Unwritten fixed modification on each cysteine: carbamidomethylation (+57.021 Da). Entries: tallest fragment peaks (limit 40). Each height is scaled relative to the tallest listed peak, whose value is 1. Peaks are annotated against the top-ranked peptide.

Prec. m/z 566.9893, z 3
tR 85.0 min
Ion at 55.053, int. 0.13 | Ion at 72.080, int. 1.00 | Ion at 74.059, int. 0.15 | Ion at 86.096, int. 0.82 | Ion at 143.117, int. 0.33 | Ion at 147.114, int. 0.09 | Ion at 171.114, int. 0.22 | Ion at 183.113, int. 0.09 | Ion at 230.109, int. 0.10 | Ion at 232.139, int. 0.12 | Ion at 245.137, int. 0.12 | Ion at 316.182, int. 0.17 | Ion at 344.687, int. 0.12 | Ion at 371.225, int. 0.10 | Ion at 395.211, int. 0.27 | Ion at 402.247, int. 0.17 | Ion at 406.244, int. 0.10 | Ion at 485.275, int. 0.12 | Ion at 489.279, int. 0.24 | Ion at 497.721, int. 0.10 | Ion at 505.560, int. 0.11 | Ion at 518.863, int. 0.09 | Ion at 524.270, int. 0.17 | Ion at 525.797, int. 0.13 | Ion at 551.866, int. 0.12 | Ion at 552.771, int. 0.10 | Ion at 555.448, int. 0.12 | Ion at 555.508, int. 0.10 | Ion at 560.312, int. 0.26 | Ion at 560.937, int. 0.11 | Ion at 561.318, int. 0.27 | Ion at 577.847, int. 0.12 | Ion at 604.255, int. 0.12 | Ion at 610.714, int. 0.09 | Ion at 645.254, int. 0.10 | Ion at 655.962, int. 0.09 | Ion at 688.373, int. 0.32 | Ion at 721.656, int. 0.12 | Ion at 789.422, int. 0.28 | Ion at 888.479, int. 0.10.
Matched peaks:
- 232.14: y2
- 402.25: y4
- 489.28: y5
- 560.31: y6
- 316.18: y7++
- 688.37: y8
- 344.69: y8++
- 789.42: y9
- 395.21: y9++
- 888.48: y10
- 171.11: b2
- 406.24: b8++
- 525.80: b11-H2O++
- 143.12: a2
- 561.32: parent-NH3+++
- 72.08: Imm-V
- 74.06: Imm-T
- 86.10: Imm-L/I
Best hit: GIEGK[+43.0058]VALVTGAASGIGR, probability 0.85
Chemical formula: C72H127N23O24
Calculated mass: 1697.9424 Da
Precursor error: +2.1 ppm
Backbone bonds with an ion: 9 of 17
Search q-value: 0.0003
Protein match: 3-oxoacyl-ACP reductase (fabG3, I3R4S0)
Residues: 3-20
Protein's organism: Haloferax mediterranei
Observed mass: 1697.946 Da

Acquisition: Source organism: Haloferax mediterranei ATCC 33500. The digestion used trypsin. Fragmentation was done with CID.